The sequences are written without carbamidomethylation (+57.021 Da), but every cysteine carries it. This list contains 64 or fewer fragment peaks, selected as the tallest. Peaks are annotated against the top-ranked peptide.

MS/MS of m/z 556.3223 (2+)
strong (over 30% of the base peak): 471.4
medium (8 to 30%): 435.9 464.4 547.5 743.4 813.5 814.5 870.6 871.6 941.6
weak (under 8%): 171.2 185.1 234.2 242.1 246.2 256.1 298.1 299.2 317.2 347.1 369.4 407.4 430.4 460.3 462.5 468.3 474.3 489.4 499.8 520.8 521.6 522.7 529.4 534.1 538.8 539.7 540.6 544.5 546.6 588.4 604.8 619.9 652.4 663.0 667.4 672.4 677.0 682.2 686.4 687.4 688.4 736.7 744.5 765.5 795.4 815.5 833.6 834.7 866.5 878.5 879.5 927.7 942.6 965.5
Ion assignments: y2 +SK (234.2), y3 +L (347.1), y4 +L (460.3), y7 +PQQ (813.5), y7²⁺ (407.4), y8 +G (870.6), y8²⁺ (435.9), y9 +A (941.6), y9²⁺ (471.4), y10²⁺ +V (520.8), b2 +AV (171.2), b3 +A (242.1), b4 +G (299.2), b7 +PQQ (652.4), b8 +L (765.5), b9 +L (878.5), b10 +S (965.5), y7-H2O (795.4), prec-H2O²⁺ (547.5), y8 iso1 (871.6), b9 iso1 (879.5), y9 iso1 (942.6)
Best match: AVAGPQQLLSK (prob. 99%)
Formula: C49H86N14O15
Protein: acetyl-CoA C-acyltransferase (CHLRE_17g723650v5, A8J6J6)
Position in protein: 447-457
Precursor neutral mass: 1110.630 Da
Order taken from the database: P5-Q7

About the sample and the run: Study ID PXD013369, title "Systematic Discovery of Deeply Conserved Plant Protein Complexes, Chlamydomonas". The sample was taken from Chlamydomonas reinhardtii. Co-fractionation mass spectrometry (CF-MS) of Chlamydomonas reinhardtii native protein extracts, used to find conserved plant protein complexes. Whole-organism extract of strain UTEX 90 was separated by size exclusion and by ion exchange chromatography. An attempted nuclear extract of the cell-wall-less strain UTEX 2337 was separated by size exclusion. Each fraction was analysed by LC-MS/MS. Sample details: run type: fraction series; strain: UTEX 2337 (cell wall-less); material: whole cells; extract: nuclear extract (CelLytic PN kit); method: size exclusion fractionation (BioSep-SEC-s4000), Orbitrap Fusion; fraction: 34. The protein sample was treated with trypsin for digestion. Fragment tolerance: 0.5 m/z.